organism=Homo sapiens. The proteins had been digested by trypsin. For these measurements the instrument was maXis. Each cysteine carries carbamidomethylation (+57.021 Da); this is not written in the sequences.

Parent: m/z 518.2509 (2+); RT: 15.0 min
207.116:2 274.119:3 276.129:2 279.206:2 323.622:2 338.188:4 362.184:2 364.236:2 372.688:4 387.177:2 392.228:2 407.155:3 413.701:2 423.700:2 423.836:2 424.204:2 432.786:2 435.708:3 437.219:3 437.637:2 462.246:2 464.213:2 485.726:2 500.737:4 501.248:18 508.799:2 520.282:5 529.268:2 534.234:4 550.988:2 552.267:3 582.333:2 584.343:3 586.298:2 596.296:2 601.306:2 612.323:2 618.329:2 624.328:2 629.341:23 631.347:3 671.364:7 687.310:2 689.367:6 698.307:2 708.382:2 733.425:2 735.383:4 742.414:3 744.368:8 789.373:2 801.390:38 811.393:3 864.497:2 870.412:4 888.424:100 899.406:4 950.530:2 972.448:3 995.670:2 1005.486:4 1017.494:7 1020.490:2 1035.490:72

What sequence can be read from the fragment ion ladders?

Precursor at m/z 518.2509 and 2+, hence neutral mass 1034.487 Da.

y series, reading in from the C-terminus, initial value water plus a proton (19.018):
y2 338.188: +319.170 = a gap consistent with R + Y
y3 501.248: +163.060 = Y
y4 629.341: +128.093 = K
y5 744.368: +115.027 = D
y6 801.390: +57.022 = G
y7 888.424: +87.034 = S
From the final y ion to the whole peptide (MH+): 147.07 = F

b series | from N-terminus | start H+ (1.007):
b? 407.155: +406.148 = an open gap
b? 698.307: +291.152 = a gap consistent with K + Y
Remaining mass between the last b ion and MH+ - H2O: 319.18 = a gap consistent with R + Y

These singly charged ions give only part of the sequence: FSGDKY<319.170>.

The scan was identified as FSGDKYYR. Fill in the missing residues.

319.170 Da is YR, whose residues add up to 319.164.
Whole peptide: calculated 1034.482 Da, measured 1034.487.

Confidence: near certain
Interpreted peaks: a2 207.116, b3-H2O 274.119, y2 338.188, y5 2+ 372.688, b4 407.155, y7-H2O 2+ 435.708, int. GDKY 464.213, y3 501.248, y4-NH3 612.323, y4 629.341, b6 698.307, y5 744.368, y6 801.390, y7-H2O 870.412, y7 888.424, precursor 1035.490